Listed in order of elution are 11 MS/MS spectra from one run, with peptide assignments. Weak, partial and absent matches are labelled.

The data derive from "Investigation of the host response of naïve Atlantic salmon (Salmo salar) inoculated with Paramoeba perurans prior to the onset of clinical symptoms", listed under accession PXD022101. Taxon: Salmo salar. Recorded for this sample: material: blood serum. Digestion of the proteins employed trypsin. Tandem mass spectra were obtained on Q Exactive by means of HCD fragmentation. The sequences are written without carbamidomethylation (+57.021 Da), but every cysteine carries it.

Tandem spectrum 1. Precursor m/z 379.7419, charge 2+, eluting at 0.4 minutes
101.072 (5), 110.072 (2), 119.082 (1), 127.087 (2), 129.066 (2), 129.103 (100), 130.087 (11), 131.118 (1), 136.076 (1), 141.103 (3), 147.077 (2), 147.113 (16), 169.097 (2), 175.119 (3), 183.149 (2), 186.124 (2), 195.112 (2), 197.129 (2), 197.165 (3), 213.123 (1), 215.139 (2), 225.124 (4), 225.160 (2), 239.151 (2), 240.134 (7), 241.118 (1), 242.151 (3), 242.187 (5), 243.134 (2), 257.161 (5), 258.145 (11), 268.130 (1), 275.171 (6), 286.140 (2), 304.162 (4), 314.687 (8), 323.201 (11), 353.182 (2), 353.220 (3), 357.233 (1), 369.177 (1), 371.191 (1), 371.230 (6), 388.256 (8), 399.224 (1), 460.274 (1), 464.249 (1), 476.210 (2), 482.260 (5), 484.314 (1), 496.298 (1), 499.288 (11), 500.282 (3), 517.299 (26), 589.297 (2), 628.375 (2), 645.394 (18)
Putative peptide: LKGELAK (doubtful, 30%); or KLGELAK (doubtful, 25%); or ILGSLQK (doubtful, 10%)
Observed mass: 757.469 Da
Peak identities under the best match:
129.103,y1-H2O
130.087,y1-NH3
147.113,y1
225.160,b2-NH3
242.187,b2
314.687,y6-NH3++
323.201,y6++
371.191,internal GELA
371.230,p-NH3++
460.274,y4
499.288,y5-H2O
517.299,y5
645.394,y6

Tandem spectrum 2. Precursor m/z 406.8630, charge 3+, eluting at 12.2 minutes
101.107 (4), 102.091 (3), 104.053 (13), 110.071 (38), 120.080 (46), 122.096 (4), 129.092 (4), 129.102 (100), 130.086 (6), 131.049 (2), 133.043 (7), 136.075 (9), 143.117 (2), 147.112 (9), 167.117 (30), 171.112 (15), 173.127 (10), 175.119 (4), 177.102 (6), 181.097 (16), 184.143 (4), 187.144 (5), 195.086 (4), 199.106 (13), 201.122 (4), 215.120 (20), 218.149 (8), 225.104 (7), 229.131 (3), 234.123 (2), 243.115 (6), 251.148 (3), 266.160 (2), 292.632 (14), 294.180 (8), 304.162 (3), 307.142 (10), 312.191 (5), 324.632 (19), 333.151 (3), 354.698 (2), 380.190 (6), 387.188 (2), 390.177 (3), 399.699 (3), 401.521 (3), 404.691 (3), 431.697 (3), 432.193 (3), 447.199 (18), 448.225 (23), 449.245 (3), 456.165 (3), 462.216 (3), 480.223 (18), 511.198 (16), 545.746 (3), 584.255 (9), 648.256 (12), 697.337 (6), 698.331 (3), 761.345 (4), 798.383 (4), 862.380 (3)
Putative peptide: KMPTIHGM(ox)CK (confident, 99%)
Monoisotopic mass: 1217.5719 Da | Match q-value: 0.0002 | Observed mass: 1217.567 Da
Peak identities:
101.107,a1
104.053,M immonium
110.071,H immonium
129.102,y1-H2O
130.086,y1-NH3
133.043,C(cam) immonium
147.112,y1
243.115,b2-NH3
292.632,y5-CH4SO++
294.180,internal PTI-H2O
307.142,y2
312.191,internal PTI
324.632,y5++
354.698,b6++
390.177,y3-CH4SO
399.699,y7-CH4SO++
431.697,y7++
447.199,y4-CH4SO
448.225,y8-CH4SO++
449.245,internal PTIH
480.223,y8++
511.198,y4
545.746,y9++
584.255,y5-CH4SO
648.256,y5
697.337,y6-CH4SO
761.345,y6
862.380,y7

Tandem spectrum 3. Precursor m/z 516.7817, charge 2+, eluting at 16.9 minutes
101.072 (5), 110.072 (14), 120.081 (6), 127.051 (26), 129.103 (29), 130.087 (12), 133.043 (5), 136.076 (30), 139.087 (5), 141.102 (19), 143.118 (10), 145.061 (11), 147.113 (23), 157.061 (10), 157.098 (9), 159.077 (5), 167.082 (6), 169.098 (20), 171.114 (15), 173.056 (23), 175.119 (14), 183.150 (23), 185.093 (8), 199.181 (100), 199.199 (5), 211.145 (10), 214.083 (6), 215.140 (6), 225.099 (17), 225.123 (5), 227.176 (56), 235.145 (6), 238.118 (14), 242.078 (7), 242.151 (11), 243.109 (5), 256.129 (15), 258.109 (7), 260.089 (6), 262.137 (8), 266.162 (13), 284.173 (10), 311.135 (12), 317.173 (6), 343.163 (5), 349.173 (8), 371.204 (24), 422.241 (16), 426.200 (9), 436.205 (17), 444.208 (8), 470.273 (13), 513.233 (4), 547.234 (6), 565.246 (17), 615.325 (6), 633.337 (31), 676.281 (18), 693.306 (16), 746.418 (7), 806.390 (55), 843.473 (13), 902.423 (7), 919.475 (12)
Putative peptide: ILLQESSDK (confident, 99%)
Monoisotopic mass: 1031.5499 Da | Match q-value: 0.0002 | Protein: Alpha-2-macroglobulin (LOC106580921, A0A1S3NRT6) | Observed mass: 1031.549 Da
Peak identities:
101.072,Q immonium
129.103,y1-H2O
130.087,y1-NH3
147.113,y1
199.181,a2
227.176,b2
262.137,y2
349.173,y3
436.205,y4
547.234,y5-H2O
565.246,y5
676.281,y6-NH3
693.306,y6
806.390,y7
919.475,y8
Likely co-fragmented peptide: GDSPASSTPIYVSHK [z=3] - b2 173.056, b3 260.089, y2 284.173, y3 371.204, y4 470.273, y5 633.337, y6 746.418, y7 843.473

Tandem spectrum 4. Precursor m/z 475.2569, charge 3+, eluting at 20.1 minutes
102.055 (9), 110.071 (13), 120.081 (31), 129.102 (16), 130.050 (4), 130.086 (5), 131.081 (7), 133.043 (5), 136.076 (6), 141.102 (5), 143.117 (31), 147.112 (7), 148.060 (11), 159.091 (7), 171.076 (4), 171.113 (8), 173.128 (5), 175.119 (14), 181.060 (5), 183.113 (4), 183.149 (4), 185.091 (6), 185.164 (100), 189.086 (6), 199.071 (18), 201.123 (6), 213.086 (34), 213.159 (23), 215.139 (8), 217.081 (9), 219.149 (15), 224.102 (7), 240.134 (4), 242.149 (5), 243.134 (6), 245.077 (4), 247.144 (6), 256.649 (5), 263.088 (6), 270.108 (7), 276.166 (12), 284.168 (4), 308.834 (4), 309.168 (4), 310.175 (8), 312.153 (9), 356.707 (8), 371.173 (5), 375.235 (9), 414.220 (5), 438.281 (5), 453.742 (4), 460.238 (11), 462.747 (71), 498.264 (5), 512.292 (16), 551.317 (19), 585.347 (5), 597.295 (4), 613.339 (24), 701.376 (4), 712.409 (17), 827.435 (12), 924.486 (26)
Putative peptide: VIESAPDVTHVTR (confident, 99%)
Monoisotopic mass: 1422.7467 Da | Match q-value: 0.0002 | Protein: Periostin isoform X1 (LOC106612876, A0A1S3T049) | Observed mass: 1422.749 Da
Peak identities:
102.055,E immonium
110.071,H immonium
173.128,internal VT-CO
175.119,y1
183.113,internal VT-H2O
185.091,internal PD-CO
185.164,a2
189.086,internal ES-CO
199.071,internal ES-H2O
201.123,internal VT
213.086,internal PD
213.159,b2
215.139,internal IE-CO
217.081,internal ES
243.134,internal IE
256.649,y4++
276.166,y2
312.153,internal PDV
356.707,y6++
375.235,y3
414.220,y7++
453.742,y8-H2O++
462.747,y8++
498.264,y9++
512.292,y4
597.295,y11-H2O++
613.339,y5
712.409,y6
827.435,y7
924.486,y8

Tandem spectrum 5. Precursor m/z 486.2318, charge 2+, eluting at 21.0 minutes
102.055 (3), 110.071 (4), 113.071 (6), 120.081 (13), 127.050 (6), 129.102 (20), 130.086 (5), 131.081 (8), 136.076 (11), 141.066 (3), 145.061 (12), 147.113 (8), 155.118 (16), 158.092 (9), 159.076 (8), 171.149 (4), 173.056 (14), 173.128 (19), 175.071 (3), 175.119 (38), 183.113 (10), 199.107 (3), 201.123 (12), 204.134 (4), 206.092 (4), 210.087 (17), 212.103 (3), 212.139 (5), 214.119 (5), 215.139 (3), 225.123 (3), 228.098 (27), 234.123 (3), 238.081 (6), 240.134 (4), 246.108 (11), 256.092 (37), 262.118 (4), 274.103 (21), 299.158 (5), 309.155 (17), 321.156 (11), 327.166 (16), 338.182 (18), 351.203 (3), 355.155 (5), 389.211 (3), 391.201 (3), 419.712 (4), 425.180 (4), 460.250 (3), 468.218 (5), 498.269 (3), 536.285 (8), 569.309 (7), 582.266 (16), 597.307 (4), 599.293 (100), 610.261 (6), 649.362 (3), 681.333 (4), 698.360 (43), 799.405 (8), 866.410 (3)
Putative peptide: DGTVNFYR (confident, 99%)
Monoisotopic mass: 970.4508 Da | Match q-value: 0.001 | Observed mass: 970.449 Da
Peak identities:
120.081,F immonium
131.081,internal GT-CO
136.076,Y immonium
141.066,internal GT-H2O
145.061,a2
158.092,y1-NH3
159.076,internal GT
173.056,b2
173.128,internal TV-CO
175.119,y1
183.113,internal TV-H2O
201.123,internal TV
214.119,internal VN
234.123,internal NF-CO
246.108,a3
256.092,b3-H2O
262.118,internal NF
274.103,b3
321.156,y2-NH3
338.182,y2
391.201,y6-H2O++
419.712,y7-H2O++
425.180,internal NFY
582.266,y4-NH3
599.293,y4
681.333,y5-NH3
698.360,y5
799.405,y6

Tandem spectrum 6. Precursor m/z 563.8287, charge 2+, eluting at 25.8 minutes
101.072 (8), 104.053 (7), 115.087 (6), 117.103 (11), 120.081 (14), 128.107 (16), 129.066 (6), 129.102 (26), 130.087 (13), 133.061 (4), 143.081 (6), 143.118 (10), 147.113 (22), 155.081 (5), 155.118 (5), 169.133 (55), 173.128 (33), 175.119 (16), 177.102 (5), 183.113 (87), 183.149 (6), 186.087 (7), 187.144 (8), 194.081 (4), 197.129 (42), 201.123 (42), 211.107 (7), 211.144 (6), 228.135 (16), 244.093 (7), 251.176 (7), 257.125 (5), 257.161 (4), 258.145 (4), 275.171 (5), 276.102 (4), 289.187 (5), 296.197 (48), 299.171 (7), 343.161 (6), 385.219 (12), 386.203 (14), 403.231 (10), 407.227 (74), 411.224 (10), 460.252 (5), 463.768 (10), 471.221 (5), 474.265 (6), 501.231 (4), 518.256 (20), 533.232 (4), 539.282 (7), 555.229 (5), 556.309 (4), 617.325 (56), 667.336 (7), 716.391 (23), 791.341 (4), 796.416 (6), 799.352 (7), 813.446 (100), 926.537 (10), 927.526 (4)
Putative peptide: VTLPVVDQQK (confident, 99%)
Monoisotopic mass: 1125.6394 Da | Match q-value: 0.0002 | Protein: Coagulation factor IX (FA9, C0HAI5) | Observed mass: 1125.643 Da
Peak identities:
101.072,Q immonium
129.102,y1-H2O
130.087,y1-NH3
147.113,y1
169.133,internal PV-CO
173.128,a2
183.113,b2-H2O
183.149,internal LP-CO
197.129,internal PV
201.123,b2
211.144,internal LP
244.093,internal DQ
257.125,internal QQ
257.161,y2-H2O
258.145,y2-NH3
275.171,y2
296.197,b3-H2O
343.161,internal VDQ
385.219,y3-H2O
386.203,y3-NH3
403.231,y3
407.227,y7++
411.224,internal PVVD
463.768,y8++
471.221,internal VDQQ
501.231,y4-NH3
518.256,y4
539.282,internal PVVDQ
617.325,y5
667.336,internal PVVDQQ
716.391,y6
796.416,y7-NH3
813.446,y7
926.537,y8

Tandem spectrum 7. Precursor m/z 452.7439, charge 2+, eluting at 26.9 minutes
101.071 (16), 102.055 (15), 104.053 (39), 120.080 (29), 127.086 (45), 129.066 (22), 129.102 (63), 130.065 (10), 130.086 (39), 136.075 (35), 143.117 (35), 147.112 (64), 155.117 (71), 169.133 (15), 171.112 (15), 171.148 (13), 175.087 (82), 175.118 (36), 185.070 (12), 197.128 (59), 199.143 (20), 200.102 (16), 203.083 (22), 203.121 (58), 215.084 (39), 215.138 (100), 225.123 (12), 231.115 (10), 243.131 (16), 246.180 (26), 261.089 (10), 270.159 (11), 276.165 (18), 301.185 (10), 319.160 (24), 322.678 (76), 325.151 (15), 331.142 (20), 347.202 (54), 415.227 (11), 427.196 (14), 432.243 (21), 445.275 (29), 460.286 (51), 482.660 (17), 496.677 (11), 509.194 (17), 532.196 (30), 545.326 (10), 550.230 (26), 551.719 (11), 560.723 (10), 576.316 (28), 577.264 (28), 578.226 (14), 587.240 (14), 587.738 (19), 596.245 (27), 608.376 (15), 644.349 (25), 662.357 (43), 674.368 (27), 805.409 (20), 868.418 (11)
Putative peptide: VMELLGDK (confident, 99%)
Monoisotopic mass: 903.4736 Da | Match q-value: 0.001 | Protein: Apolipoprotein M (LOC106571128, A0A1S3M8M8) | Observed mass: 903.473 Da
Peak identities:
102.055,E immonium
104.053,M immonium
129.102,y1-H2O
130.086,y1-NH3
147.112,y1
203.121,a2
231.115,b2
319.160,y3
432.243,y4
545.326,y5
674.368,y6
805.409,y7

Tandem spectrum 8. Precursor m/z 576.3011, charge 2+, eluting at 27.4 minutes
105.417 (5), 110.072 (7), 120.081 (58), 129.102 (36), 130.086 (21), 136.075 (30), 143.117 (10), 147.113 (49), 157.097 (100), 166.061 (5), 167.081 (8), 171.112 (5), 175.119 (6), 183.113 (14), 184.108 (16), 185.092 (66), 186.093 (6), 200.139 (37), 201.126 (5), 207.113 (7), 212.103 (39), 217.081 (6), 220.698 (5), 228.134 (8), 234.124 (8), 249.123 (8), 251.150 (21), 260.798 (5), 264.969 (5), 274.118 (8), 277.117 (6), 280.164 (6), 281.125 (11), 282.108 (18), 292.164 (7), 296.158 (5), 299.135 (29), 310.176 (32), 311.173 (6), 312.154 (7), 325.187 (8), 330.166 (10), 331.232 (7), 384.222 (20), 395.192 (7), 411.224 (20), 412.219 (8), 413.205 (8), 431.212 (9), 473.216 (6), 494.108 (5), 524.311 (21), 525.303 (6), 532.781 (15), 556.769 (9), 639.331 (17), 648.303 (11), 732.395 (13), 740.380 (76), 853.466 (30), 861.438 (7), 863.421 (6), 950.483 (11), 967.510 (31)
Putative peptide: SPNITDLTYK (confident, 99%)
Monoisotopic mass: 1150.5870 Da | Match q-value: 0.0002 | Protein: Protein Z-dependent protease inhibitor (serpina10b, A0A1S3SPJ9) | Observed mass: 1150.588 Da
Peak identities:
129.102,y1-H2O
130.086,y1-NH3
136.075,Y immonium
147.113,y1
157.097,a2
167.081,b2-H2O
184.108,internal PN-CO
185.092,b2
186.093,b2 13C
200.139,internal NI-CO
212.103,internal PN
217.081,internal TD
228.134,internal NI
281.125,b3-H2O
282.108,b3-NH3
292.164,y2-H2O
299.135,b3
310.176,y2
312.154,internal ITD-H2O
325.187,internal PNI
330.166,internal ITD
384.222,a4
395.192,b4-NH3
411.224,y3
412.219,b4
431.212,internal TDLT
524.311,y4
532.781,y9++
639.331,y5
740.380,y6
853.466,y7
950.483,y8-NH3
967.510,y8

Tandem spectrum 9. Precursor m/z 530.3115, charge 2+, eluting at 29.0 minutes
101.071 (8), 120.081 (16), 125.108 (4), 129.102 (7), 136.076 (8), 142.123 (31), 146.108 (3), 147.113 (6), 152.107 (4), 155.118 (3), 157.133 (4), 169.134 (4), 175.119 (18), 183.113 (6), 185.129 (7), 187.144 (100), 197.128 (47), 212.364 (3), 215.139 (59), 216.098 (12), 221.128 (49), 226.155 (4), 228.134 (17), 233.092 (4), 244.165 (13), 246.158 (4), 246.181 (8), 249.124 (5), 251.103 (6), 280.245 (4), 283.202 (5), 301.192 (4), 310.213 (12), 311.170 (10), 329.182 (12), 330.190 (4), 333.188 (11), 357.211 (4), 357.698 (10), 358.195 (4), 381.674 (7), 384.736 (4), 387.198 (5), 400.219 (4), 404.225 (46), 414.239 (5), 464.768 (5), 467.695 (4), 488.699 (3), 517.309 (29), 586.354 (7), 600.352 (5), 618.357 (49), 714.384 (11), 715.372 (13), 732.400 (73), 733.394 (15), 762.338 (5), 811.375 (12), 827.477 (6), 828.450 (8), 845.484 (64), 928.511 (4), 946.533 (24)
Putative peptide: ITLNTLASAR (confident, 99%)
Monoisotopic mass: 1058.6084 Da | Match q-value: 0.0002 | Protein: Complement C3 (LOC106605128, A0ABM3ETF7) | Observed mass: 1058.608 Da
Peak identities:
157.133,internal LA-CO
175.119,y1
185.129,internal LA
187.144,a2
197.128,b2-H2O
215.139,b2
216.098,internal NT
228.134,internal LN
246.158,y2
310.213,b3-H2O
311.170,internal TLN-H2O
329.182,internal TLN
333.188,y3
357.698,y7-H2O++
387.198,y4-NH3
400.219,internal NTLA
404.225,y4
414.239,y8-H2O++
464.768,y9-H2O++
517.309,y5
600.352,y6-H2O
618.357,y6
714.384,y7-H2O
715.372,y7-NH3
732.400,y7
827.477,y8-H2O
828.450,y8-NH3
845.484,y8
946.533,y9

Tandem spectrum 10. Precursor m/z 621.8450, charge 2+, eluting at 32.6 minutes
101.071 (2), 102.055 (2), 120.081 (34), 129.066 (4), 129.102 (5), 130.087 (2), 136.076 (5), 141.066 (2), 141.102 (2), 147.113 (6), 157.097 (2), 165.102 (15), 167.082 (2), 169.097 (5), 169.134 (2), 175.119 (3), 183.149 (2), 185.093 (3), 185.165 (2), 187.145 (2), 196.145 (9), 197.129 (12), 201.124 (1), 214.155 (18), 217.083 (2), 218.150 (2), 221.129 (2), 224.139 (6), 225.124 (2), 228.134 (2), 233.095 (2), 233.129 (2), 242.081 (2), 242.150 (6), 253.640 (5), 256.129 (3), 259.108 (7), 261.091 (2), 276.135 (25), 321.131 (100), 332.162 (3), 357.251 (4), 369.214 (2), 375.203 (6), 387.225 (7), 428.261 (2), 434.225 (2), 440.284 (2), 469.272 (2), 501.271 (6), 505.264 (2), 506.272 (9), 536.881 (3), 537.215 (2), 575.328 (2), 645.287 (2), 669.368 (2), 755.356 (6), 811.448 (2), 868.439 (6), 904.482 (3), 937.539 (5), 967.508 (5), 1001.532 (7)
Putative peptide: QLPSEALM(ox)PLK (fairly confident, 90%)
Monoisotopic mass: 1241.6690 Da | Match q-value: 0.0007 | Observed mass: 1241.675 Da
Peak identities:
101.071,a1
102.055,E immonium
129.102,y1-H2O
130.087,y1-NH3
147.113,y1
214.155,a2
224.139,b2-H2O
225.124,b2-NH3
242.150,b2
357.251,y3
440.284,y4-CH4SO
469.272,y9-CH4SO++
501.271,y9++
904.482,y8
937.539,y9-CH4SO
1001.532,y9

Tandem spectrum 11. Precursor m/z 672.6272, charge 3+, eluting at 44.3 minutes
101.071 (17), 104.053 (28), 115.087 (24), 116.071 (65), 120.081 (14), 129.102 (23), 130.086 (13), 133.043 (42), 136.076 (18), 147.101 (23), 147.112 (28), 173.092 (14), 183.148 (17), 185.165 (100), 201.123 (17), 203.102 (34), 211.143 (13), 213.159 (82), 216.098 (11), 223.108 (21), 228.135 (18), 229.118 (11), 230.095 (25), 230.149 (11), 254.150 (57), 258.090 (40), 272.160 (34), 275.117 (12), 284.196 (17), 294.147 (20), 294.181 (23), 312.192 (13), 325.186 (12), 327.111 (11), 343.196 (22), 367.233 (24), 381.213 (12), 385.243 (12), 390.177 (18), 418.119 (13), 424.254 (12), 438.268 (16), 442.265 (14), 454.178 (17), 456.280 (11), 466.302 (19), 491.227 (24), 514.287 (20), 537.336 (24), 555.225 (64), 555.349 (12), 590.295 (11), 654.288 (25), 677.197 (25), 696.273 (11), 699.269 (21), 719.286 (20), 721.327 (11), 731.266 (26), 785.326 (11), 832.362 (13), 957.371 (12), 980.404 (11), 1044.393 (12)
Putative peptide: IVATVAPCCSGDMVTCM(ox)K (confident, 99%)
Monoisotopic mass: 2014.8654 Da | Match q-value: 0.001 | Observed mass: 2014.860 Da
Peak identities:
104.053,M immonium
129.102,y1-H2O
130.086,y1-NH3
133.043,C(cam) immonium
147.112,y1
185.165,a2
213.159,b2
230.149,y2-CH4SO
254.150,internal VAT-H2O
272.160,internal VAT
284.196,b3
294.147,y2
343.196,internal ATVA
367.233,b4-H2O
385.243,b4
390.177,y3-CH4SO
418.119,internal PCC
454.178,y3
466.302,b5-H2O
491.227,y4-CH4SO
537.336,b6-H2O
555.225,y4
555.349,b6
590.295,y5-CH4SO
654.288,y5
677.197,internal PCCSGD
699.269,y12-CH4SO++
731.266,y12++
785.326,y6